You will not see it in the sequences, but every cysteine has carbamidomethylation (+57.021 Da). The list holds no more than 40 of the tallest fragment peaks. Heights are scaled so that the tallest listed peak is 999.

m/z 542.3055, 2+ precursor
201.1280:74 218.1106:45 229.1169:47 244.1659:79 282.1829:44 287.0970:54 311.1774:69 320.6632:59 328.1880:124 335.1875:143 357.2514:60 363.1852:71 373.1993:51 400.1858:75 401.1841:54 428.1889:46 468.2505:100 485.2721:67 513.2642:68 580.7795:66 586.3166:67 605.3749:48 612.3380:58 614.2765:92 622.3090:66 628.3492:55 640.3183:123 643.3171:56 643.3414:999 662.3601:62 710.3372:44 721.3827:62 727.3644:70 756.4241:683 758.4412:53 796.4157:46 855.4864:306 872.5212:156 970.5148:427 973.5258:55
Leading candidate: IDVLGNDLPK (confidence 99%)
Elemental formula: C48H82N12O16
Monoisotopic mass: 1082.5972 Da
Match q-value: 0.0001
Measured neutral mass: 1082.596 Da
Assignments: 643.3414 y6, 756.4241 y7, 970.5148 y9, 855.4864 y8, 328.1880 b3, 244.1659 y2, 400.1858 internal-LGND, 727.3644 b7, 586.3166 y5, 357.2514 y3, 612.3380 b6, 287.0970 internal-GND, 229.1169 b2, 710.3372 b7-NH3

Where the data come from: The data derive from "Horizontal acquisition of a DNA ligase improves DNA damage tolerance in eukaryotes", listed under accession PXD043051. This one is from Adineta vaga. Proteolysis: trypsin. Instrument for these spectra: timsTOF Pro.